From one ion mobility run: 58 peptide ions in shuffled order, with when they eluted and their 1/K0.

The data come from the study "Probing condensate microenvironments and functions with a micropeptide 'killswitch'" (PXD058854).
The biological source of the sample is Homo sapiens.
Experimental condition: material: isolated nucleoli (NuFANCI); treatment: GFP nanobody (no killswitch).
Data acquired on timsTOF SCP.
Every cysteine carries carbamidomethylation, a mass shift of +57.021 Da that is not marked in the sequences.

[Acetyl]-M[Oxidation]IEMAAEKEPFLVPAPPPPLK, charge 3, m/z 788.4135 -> 1/K0 1.023, RT 53.2 min
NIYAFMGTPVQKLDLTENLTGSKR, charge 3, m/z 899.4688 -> 1/K0 1.074, RT 47.4 min
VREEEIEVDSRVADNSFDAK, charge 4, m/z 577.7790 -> 1/K0 0.838, RT 27.8 min
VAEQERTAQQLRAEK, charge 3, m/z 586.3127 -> 1/K0 0.820, RT 12.4 min
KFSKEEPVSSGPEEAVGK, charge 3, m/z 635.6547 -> 1/K0 0.814, RT 16.1 min
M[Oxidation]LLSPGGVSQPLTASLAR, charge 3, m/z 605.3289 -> 1/K0 0.869, RT 42.6 min
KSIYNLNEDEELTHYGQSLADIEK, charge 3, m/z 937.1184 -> 1/K0 1.080, RT 40.8 min
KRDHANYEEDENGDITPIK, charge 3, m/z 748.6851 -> 1/K0 0.881, RT 17.3 min
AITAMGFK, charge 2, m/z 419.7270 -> 1/K0 0.750, RT 27.8 min
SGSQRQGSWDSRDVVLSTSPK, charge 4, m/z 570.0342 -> 1/K0 0.811, RT 24.4 min
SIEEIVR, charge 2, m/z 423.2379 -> 1/K0 0.760, RT 23.8 min
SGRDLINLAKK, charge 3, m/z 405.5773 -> 1/K0 0.706, RT 19.7 min
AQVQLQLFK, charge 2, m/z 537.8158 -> 1/K0 0.848, RT 39.0 min
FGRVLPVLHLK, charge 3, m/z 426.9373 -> 1/K0 0.758, RT 35.8 min
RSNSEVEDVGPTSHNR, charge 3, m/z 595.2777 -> 1/K0 0.855, RT 11.7 min
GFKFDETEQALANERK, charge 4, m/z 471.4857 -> 1/K0 0.767, RT 28.8 min
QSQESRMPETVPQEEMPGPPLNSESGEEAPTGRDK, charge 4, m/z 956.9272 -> 1/K0 0.899, RT 31.5 min
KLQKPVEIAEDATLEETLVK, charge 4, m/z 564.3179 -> 1/K0 0.875, RT 38.9 min
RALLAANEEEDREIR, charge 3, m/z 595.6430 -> 1/K0 0.876, RT 19.5 min
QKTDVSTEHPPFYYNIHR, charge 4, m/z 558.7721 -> 1/K0 0.847, RT 26.9 min
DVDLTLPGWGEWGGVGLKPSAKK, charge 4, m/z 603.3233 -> 1/K0 0.846, RT 50.8 min
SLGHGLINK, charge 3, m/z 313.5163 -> 1/K0 0.706, RT 17.0 min
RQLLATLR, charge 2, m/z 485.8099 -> 1/K0 0.830, RT 23.4 min
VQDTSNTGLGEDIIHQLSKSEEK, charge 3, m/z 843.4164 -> 1/K0 0.982, RT 40.0 min
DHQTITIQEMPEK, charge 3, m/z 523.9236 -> 1/K0 0.785, RT 25.4 min
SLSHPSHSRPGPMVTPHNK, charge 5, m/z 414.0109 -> 1/K0 0.753, RT 11.6 min
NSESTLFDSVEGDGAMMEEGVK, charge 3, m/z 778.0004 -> 1/K0 0.997, RT 44.9 min
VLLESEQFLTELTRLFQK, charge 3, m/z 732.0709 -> 1/K0 0.976, RT 63.2 min
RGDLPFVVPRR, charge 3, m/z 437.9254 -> 1/K0 0.757, RT 28.5 min
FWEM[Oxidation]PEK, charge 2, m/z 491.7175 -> 1/K0 0.794, RT 21.5 min
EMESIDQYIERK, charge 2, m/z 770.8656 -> 1/K0 1.035, RT 31.8 min
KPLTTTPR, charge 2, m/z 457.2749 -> 1/K0 0.813, RT 11.2 min
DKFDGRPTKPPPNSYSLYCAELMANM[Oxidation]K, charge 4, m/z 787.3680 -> 1/K0 0.898, RT 39.6 min
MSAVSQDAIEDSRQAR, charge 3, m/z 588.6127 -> 1/K0 0.835, RT 18.7 min
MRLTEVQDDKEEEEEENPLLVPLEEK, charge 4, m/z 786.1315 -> 1/K0 1.000, RT 42.4 min
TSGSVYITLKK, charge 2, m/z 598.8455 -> 1/K0 0.907, RT 22.6 min
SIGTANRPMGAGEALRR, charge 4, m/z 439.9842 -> 1/K0 0.755, RT 17.6 min
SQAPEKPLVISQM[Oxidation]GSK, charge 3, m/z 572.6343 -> 1/K0 0.774, RT 26.4 min
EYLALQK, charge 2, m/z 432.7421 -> 1/K0 0.770, RT 23.0 min
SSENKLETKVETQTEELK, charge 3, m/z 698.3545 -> 1/K0 0.972, RT 23.7 min
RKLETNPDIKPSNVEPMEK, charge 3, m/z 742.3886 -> 1/K0 0.942, RT 20.1 min
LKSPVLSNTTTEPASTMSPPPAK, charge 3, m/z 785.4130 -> 1/K0 0.937, RT 29.3 min
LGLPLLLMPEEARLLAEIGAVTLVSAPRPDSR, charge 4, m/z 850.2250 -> 1/K0 1.089, RT 63.9 min
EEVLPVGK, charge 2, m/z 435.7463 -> 1/K0 0.781, RT 22.6 min
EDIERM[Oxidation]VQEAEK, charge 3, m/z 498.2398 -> 1/K0 0.749, RT 31.0 min
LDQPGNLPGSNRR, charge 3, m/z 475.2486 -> 1/K0 0.776, RT 16.1 min
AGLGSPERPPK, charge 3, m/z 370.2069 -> 1/K0 0.661, RT 13.2 min
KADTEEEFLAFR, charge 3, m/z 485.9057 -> 1/K0 0.756, RT 35.6 min
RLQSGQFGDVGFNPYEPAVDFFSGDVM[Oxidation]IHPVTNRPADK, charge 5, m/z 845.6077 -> 1/K0 1.002, RT 52.0 min
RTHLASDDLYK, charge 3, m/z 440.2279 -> 1/K0 0.774, RT 15.0 min
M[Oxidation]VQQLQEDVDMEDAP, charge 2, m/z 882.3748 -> 1/K0 1.105, RT 37.3 min
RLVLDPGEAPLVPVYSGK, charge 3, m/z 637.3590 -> 1/K0 0.829, RT 43.4 min
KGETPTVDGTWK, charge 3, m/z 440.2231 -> 1/K0 0.732, RT 19.1 min
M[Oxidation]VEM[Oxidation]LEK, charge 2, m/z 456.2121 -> 1/K0 0.790, RT 23.7 min
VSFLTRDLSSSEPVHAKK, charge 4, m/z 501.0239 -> 1/K0 0.761, RT 26.5 min
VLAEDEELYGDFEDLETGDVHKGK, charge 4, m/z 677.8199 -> 1/K0 0.873, RT 42.5 min
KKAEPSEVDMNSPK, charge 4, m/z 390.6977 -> 1/K0 0.720, RT 12.2 min
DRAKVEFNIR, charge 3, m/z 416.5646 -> 1/K0 0.765, RT 21.6 min